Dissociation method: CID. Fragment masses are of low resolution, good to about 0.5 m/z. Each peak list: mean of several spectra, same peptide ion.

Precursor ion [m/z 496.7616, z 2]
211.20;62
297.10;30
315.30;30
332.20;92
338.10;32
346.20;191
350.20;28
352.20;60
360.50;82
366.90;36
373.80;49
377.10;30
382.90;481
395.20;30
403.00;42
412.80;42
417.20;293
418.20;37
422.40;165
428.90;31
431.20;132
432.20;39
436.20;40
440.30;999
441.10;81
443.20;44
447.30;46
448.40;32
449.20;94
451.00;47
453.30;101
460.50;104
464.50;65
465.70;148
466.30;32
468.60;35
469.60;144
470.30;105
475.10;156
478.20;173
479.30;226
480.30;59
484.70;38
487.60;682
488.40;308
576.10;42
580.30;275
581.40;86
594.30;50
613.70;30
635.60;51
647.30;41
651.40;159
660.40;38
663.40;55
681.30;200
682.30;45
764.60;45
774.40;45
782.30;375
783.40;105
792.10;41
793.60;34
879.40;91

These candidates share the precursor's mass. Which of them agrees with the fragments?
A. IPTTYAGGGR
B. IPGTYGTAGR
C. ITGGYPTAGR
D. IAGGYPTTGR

Answer: A, IPTTYAGGGR.

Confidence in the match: 99%
Ions assigned:
mz,ion
211.20,b2
346.20,y4
382.90,y8-H2O++
395.20,b4-H2O
417.20,y5
418.20,y5 M+1
431.20,y9-H2O++
440.30,y9++
487.60,parent-H2O++
580.30,y6
581.40,y6 M+1
647.30,b6
681.30,y7
682.30,y7 M+1
782.30,y8
783.40,y8 M+1
879.40,y9